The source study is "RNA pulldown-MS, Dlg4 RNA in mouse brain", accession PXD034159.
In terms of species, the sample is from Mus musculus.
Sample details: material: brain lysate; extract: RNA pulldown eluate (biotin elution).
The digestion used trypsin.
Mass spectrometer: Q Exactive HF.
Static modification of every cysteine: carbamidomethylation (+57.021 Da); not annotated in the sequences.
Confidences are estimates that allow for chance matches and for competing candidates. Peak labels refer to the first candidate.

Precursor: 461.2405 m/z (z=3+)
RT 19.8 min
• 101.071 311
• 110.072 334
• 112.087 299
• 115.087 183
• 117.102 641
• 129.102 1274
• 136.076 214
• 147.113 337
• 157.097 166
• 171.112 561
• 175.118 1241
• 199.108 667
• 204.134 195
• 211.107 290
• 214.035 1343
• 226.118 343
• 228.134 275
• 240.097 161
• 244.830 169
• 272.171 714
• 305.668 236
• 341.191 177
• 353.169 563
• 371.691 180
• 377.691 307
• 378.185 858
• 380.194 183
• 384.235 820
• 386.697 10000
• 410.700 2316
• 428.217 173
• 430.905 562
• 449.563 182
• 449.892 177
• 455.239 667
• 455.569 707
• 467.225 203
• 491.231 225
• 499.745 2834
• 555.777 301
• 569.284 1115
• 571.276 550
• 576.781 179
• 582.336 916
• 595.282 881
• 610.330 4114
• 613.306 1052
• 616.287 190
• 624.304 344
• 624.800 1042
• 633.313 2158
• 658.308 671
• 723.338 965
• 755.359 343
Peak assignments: 101.071 (Imm-Q), 112.087 (Imm-R-NH3), 175.118 (y1), 211.107 (b2-NH3), 228.134 (b2), 272.171 (y2), 305.668 (b5++), 377.691 (y6-H2O++), 378.185 (y6-NH3++), 384.235 (b3), 386.697 (y6++), 428.217 (y10+++), 455.239 (p-H2O+++), 455.569 (p-NH3+++), 491.231 (y8-NH3++), 499.745 (y8++), 555.777 (b9++), 569.284 (y9-NH3++), 571.276 (y4-NH3), 582.336 (a5), 610.330 (b5), 633.313 (y10-NH3++), 658.308 (y5-NH3), 755.359 (y6-NH3)
First choice: VQRPEPSCRPR (0.99)
Precursor error: -3.5 ppm
Matched intensity: 66%
Cleavages seen: 6 of 10
Protein match: Microtubule-associated protein 6 (Map6, Q7TSJ2)
Position in protein: 128-138
Taxon: Mus musculus